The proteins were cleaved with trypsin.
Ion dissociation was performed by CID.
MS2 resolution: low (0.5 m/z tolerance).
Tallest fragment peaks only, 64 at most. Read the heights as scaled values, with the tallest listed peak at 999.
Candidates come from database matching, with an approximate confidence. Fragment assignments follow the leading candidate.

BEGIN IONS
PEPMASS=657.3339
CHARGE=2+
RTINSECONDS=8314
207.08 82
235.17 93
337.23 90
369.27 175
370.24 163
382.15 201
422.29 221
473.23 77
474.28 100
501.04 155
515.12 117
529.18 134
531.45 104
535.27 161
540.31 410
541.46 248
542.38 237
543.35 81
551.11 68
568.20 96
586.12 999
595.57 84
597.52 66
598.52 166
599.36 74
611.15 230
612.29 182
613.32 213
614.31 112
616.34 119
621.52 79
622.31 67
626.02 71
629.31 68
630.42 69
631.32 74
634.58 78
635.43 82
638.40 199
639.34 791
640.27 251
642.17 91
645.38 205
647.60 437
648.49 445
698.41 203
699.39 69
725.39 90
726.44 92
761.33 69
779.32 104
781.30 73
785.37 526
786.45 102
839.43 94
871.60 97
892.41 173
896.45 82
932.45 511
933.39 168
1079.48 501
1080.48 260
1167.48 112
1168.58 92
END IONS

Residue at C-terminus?
Lysine, i.e. K.

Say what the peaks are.
| m/z | ion |
|---|---|
| 422.29 | y3 +FQK |
| 535.27 | y4 +I |
| 698.41 | y5 +Y |
| 785.37 | y6 +S |
| 932.45 | y7 +F |
| 1079.48 | y8 +F |
| 540.31 | y8^2+ |
| 235.17 | b2 +AY |
| 382.15 | b3 +F |
| 529.18 | b4 +F |
| 616.34 | b5 +S |
| 779.32 | b6 +Y |
| 892.41 | b7 +I |
| 1167.48 | b9 +FQ |
| 761.33 | b6-H2O |
| 207.08 | a2 |
| 648.49 | precursor-H2O^2+ |
| 699.39 | y5 13C |
| 786.45 | y6 13C |
| 933.39 | y7 13C |
| 1080.48 | y8 13C |
| 1168.58 | b9 13C |

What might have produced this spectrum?
AYFFSYIFQK
Certainty: high, 99%
Next best: none close

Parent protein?
GPR158/179 extracellular domain-containing protein (CGI_10023194, K1QCR0), residues 98 to 107; the same sequence is also encoded elsewhere (other genes: 1).